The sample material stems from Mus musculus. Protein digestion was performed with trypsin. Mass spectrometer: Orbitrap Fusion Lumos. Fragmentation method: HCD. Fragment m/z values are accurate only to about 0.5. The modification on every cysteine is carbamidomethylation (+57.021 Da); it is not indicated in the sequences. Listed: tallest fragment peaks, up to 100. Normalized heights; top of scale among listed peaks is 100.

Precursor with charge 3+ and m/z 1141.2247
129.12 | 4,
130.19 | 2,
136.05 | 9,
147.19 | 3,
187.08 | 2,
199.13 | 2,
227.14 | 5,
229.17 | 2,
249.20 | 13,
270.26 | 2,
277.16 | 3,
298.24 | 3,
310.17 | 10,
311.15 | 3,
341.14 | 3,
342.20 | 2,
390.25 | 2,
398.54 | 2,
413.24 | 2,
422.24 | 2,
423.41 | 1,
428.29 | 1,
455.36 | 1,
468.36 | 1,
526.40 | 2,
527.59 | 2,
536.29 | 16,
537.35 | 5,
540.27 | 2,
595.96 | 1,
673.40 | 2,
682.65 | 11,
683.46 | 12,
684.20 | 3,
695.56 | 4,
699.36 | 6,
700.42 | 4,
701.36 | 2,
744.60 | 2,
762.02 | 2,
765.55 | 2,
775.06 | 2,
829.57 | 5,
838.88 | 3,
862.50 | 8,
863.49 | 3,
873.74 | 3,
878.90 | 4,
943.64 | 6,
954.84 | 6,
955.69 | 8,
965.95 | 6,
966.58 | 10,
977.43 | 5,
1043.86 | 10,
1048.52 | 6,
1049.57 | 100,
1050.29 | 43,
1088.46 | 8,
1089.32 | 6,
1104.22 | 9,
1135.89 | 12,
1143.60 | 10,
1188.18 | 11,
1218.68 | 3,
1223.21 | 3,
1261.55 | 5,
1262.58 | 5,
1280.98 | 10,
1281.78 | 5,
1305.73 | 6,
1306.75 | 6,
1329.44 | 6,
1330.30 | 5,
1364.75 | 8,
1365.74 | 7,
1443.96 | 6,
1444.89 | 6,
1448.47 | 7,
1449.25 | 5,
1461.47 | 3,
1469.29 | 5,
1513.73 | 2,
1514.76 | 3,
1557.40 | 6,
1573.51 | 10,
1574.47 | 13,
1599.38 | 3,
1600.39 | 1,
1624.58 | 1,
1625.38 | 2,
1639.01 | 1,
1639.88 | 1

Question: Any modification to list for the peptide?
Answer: Nope.

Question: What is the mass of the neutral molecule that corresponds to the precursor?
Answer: From (m/z − 1.00728) × 3 we get 3420.652 Da.

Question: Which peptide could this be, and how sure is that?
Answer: LYPEGLAQLARADDYEQVKNVADYYPEYK
How sure: 0.99
Could also be: nothing close

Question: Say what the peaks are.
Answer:
147.19,y1+
310.17,y2+
536.29,y4+
699.36,y5+
862.50,y6+
977.43,y7+
1048.52,y8+
1261.55,y10+
695.56,y11++
873.74,y14++
1573.51,y27++
1049.57,y27+++
277.16,b2+
673.40,b6+
1513.73,b14+
838.88,b15++
1223.21,b22++
1280.98,b23++
1443.96,b25++
129.12,y1-H2O+
249.20,a2+
136.05,imm Y
537.35,y4+ 13C
863.49,y6+ 13C
1262.58,y10+ 13C
1514.76,b14+ 13C

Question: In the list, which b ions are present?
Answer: b2, b6, b14, b15, b22, b23 and b25.

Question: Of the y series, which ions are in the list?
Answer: y1, y2, y4, y5, y6, y7, y8, y10, y11, y14 and y27.

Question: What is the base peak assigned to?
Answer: m/z 1049.57 is assigned as y27+++, that is, the last 27 residues (PEGLAQLARADDYEQVKNVADYYPEYK), charge 3+.

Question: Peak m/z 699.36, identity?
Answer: The peak at m/z 699.36 is assigned to y5+, which represents the last 5 residues (YPEYK), charge 1+.